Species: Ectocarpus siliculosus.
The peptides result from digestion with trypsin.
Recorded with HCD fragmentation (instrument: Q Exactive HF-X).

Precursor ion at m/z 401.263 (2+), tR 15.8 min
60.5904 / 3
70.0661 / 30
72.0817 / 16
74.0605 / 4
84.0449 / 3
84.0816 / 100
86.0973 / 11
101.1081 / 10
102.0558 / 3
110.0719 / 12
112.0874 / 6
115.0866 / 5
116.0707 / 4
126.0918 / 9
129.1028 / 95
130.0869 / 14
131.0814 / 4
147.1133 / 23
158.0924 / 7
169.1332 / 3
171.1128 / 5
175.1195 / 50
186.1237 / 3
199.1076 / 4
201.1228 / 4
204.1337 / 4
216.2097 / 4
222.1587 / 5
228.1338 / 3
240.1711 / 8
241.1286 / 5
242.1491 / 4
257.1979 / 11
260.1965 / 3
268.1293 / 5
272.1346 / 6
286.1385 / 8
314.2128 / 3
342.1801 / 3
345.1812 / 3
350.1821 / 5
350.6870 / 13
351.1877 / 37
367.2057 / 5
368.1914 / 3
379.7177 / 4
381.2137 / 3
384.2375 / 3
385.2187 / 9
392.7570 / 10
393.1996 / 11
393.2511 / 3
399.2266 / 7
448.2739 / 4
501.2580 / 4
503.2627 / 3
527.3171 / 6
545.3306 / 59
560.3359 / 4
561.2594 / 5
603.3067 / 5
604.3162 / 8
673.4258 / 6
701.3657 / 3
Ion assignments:
  147.1133 y(1)
  260.1965 y(2)
  448.2739 y(4)
  545.3306 y(5)
  673.4258 y(6)
  257.1979 b(2)
  129.1028 y(1)-H2O
  130.0869 y(1)-NH3
  527.3171 y(5)-H2O
  240.1711 b(2)-NH3
  101.1081 a(1)
  268.1293 int PST-H2O
  286.1385 int PST
  399.2266 int PSTL
  70.0661 imm(P)
  74.0605 imm(T)
  84.0816 imm(K-NH3)
  86.0973 imm(L/I)
Suggested sequence: KKPSTLK
Match confidence: almost certain
Chemical formula: C36H68N10O10
Monoisotopic mass: 800.5120 Da
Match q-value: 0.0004
Order not fixed by the main ion series: S4-T5